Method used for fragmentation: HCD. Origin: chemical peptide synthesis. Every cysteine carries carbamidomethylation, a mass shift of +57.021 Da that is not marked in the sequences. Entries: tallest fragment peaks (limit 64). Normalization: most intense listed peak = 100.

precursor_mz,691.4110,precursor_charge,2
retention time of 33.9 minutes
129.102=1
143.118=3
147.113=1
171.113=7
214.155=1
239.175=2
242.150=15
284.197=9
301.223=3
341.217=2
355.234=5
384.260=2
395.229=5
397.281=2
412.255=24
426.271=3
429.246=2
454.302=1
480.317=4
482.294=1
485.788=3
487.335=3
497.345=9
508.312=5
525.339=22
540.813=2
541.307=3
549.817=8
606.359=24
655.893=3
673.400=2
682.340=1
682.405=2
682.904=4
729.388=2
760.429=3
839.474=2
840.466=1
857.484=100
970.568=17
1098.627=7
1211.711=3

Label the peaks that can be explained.
y1 (147.113); y4 (487.335); y6 (673.400); y7 (760.429); y8 (857.484); y8^2 (429.246); y9 (970.568); y9^2 (485.788); y10 (1098.627); y10^2 (549.817); y11 (1211.711); y11^2 (606.359); y12^2 (655.893); b2 (171.113); b3 (284.197); b4 (412.255); b5 (525.339); y1-18 (129.102); y8-18 (839.474); y10-18^2 (540.813); y10-17^2 (541.307); b4-17 (395.229); b5-17 (508.312); a2 (143.118); a4 (384.260); a5 (497.345); parent-18^2 (682.405); parent-17^2 (682.904); internal LQ-28 (214.155); internal LQ (242.150); internal VLQ (341.217); internal LQL (355.234); internal VLQL (454.302)

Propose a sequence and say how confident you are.
AVLQLPSGEARLK (confident, 99%)

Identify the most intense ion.
Ion: y8. m/z: 857.484. Corresponds to the last 8 residues (PSGEARLK), charge 1+.

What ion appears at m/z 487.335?
m/z 487.335 is identified as y4, representing the last 4 residues (ARLK), charge 1+.